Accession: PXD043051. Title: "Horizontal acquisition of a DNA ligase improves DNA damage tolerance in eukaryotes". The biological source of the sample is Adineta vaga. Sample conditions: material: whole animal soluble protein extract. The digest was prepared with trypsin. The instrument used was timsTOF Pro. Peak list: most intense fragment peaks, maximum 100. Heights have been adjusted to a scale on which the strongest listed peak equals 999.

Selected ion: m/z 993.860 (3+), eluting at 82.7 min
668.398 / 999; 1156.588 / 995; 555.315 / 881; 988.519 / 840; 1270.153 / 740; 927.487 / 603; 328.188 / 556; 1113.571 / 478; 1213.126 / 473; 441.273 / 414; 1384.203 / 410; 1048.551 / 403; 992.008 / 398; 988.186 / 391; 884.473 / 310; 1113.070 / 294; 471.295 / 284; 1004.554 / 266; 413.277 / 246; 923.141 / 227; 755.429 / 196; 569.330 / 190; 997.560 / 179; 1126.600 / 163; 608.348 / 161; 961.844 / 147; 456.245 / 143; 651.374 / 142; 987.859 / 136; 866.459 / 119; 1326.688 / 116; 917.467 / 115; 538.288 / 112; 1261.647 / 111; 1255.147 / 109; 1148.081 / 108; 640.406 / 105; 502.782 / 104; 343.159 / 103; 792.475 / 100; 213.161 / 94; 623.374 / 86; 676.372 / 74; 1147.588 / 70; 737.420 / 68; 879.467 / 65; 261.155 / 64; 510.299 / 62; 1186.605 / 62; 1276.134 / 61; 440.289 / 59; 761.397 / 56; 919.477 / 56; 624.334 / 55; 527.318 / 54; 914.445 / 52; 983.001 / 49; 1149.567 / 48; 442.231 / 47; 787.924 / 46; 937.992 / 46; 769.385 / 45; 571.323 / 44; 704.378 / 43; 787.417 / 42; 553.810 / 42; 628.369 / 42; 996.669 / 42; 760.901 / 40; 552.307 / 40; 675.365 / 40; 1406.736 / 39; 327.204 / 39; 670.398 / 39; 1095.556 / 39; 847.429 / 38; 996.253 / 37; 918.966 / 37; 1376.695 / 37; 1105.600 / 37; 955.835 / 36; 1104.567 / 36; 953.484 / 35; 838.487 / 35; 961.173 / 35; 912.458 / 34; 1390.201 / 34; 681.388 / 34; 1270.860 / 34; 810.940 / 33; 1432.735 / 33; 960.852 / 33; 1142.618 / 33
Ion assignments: none made
Possible sequences: not identified
Observed mass: 2978.558 Da